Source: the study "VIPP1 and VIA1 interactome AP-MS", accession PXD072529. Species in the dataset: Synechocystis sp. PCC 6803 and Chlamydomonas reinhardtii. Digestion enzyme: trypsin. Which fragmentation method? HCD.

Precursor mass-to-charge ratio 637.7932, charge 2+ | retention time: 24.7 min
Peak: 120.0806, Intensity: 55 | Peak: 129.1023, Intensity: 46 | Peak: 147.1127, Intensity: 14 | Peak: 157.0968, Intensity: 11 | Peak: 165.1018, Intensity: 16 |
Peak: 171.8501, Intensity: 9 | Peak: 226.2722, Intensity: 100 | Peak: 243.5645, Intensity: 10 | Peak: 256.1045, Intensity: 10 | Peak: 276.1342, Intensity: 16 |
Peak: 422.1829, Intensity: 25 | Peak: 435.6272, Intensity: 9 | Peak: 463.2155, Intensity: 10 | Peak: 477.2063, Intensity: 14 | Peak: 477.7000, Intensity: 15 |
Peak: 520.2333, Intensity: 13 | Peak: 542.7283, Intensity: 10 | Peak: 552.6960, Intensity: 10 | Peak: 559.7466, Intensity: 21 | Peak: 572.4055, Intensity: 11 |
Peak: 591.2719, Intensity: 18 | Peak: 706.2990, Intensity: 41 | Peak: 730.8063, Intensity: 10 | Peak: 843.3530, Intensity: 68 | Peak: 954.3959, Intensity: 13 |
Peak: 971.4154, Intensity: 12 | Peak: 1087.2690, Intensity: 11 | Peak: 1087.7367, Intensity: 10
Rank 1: GVFQHDAGSGGDK (prob. 0.99)
Modifications: none
Formula: C53H79N17O20
Theoretical neutral mass: 1273.5687 Da
Error: +2.4 ppm
Species: Chlamydomonas reinhardtii
Interpreted peaks: y1 +K (147.11) | y5 (463.22) | y6 +G (520.23) | y7 +A (591.27) | y8 +D (706.30) | y9 +H (843.35) | y9^2 (422.18) | y10 +Q (971.42) | y11^2 +F (559.75) | b2 +GV (157.10) | y10-17 (954.40) | y10-18^2 (477.21) | y10-17^2 (477.70) | a2 (129.10) | int. FQ (276.13) | F immonium (120.08)